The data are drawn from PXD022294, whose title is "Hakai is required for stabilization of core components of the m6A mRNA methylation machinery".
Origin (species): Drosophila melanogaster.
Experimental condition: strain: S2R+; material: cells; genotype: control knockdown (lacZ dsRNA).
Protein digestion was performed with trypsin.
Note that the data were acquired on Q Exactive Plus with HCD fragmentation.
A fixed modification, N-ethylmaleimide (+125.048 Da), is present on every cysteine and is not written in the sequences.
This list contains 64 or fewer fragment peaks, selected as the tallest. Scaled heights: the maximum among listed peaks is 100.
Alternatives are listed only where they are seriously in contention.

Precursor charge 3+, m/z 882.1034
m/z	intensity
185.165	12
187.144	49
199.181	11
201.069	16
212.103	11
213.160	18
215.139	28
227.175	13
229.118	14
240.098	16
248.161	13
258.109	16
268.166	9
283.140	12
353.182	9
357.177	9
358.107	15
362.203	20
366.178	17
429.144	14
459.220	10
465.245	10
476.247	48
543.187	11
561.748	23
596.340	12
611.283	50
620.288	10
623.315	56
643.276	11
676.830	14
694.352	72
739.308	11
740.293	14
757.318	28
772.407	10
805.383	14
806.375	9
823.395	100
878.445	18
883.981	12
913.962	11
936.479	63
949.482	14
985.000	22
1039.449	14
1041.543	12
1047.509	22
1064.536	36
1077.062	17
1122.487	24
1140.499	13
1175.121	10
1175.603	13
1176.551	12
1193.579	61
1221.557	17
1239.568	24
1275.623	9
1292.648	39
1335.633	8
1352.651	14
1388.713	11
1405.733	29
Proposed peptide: TLCEANPNATVLVEQLEAFNNTK (almost certain, 99%)
PTMs: only the fixed ones; Chemical formula: C114H182N30O40S; Matched intensity: 76%; Bonds covered: 16 of 22; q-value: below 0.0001; Stretches of unproven order: T1-L2, C3-A5, P7-A9, T22-K23
Peak annotations:
- 823.40: y7
- 694.35: y6
- 936.48: y8
- 1193.58: y10
- 623.32: y5
- 187.14: a2
- 476.25: y4
- 1292.65: y11
- 1064.54: y9
- 1405.73: y12
- 215.14: b2
- 757.32: b6
- 1239.57: b11
- 1122.49: b10-H2O
- 1047.51: y9-NH3
- 362.20: y3
- 213.16: internal VL
- 1221.56: b11-H2O
- 240.10: internal EQ-H2O
- 258.11: internal EQ
- 358.11: internal CE
- 805.38: y7-H2O
- 229.12: internal VE
- 429.14: internal CEA
- 1352.65: b12
- 740.29: b6-NH3
- 1039.45: b9
- 248.16: y2
- 1140.50: b10
- 1176.55: y10-NH3
- 596.34: internal PNATVL
- 185.17: internal VL-CO
- 283.14: internal ANP
- 643.28: b5
- 739.31: b6-H2O
- 543.19: internal CEAN
- 1388.71: y12-NH3
- 212.10: internal NP
- 459.22: y4-NH3
- 357.18: internal VEQ
- 1275.62: y11-NH3
- 806.38: y7-NH3
- 1335.63: b12-NH3